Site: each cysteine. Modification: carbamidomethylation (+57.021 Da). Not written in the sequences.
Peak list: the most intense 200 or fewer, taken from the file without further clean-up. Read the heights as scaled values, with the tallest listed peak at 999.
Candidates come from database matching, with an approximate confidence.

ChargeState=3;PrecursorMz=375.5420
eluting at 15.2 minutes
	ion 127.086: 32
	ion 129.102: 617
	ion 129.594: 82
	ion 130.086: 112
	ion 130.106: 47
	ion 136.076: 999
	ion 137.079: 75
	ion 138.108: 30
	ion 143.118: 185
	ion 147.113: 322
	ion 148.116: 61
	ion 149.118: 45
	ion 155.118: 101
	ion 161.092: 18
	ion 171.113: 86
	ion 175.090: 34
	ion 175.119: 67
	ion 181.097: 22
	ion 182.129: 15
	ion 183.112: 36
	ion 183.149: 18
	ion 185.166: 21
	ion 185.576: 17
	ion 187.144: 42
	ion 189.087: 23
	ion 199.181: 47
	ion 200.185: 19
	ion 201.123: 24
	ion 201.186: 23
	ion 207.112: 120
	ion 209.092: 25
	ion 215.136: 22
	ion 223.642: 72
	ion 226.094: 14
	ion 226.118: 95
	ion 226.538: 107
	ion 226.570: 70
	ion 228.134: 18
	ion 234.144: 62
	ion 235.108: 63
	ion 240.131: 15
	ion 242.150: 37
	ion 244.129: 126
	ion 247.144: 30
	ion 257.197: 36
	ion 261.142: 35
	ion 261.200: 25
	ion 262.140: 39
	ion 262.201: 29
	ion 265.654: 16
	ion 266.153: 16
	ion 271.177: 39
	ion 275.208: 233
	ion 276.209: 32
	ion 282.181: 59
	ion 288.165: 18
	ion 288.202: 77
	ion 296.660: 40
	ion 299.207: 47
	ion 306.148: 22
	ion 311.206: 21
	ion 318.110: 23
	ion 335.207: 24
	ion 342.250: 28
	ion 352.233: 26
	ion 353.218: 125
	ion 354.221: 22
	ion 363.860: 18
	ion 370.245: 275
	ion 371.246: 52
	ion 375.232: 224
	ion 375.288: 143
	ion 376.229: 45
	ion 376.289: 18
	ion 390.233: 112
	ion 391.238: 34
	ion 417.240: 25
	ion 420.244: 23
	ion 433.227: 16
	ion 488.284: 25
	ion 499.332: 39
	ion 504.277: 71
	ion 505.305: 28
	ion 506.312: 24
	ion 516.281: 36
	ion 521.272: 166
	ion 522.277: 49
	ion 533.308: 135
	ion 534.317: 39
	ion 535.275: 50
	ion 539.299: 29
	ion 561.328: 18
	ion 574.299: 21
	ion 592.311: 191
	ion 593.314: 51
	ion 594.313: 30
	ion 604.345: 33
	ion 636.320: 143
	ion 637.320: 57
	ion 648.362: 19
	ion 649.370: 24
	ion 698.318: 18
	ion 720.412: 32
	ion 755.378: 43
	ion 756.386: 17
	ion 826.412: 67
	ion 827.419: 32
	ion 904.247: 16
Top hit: KAVAYAMDKK
Certainty: secure
Could also be: none
Elemental formula: C50H85N13O14S | Monoisotopic mass: 1123.6060 Da | Mass error: -1.6 ppm | Explained intensity: 66% | Bond coverage: 7 of 9 | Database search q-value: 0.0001 | Protein match: ABC-type dipeptide transport system, periplasmic component (Ferpe_1837, H9UEE5) | Position in protein: 328-337 | Protein's organism: Fervidobacterium pennivorans
Marked peaks: 147.11 -> y1, 275.21 -> y2, 138.11 -> y2(2+), 390.23 -> y3, 521.27 -> y4, 261.14 -> y4(2+), 592.31 -> y5, 296.66 -> y5(2+), 755.38 -> y6, 826.41 -> y7, 299.21 -> b3, 370.25 -> b4, 533.31 -> b5, 604.35 -> b6, 129.10 -> y1-H2O, 130.09 -> y1-NH3, 257.20 -> y2-H2O, 129.59 -> y2-NH3(2+), 574.30 -> y5-H2O, 182.13 -> b2-H2O, 183.11 -> b2-NH3, 282.18 -> b3-NH3, 352.23 -> b4-H2O, 353.22 -> b4-NH3, 516.28 -> b5-NH3, 342.25 -> a4, 143.12 -> int. AV-CO, 171.11 -> int. AV, 207.11 -> int. AY-CO, 235.11 -> int. AY, 242.15 -> int. AVA, 244.13 -> int. DK, 318.11 -> int. AMD, 136.08 -> immonium Y, 130.11 -> y1-H2O iso1, 137.08 -> immonium Y iso1, 148.12 -> y1 iso1, 276.21 -> y2 iso1, 354.22 -> b4-NH3 iso1, 371.25 -> b4 iso1, 391.24 -> y3 iso1, 522.28 -> y4 iso1, 593.31 -> y5 iso1, 594.31 -> y5 iso2, 756.39 -> y6 iso1, 827.42 -> y7 iso1

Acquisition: The sample was sourced from Fervidobacterium pennivorans DSM 9078. Sample details: strain: DSM 9078; genome: CP003260. The protein sample was treated with trypsin for digestion. Analysis was carried out on Orbitrap Exploris 480.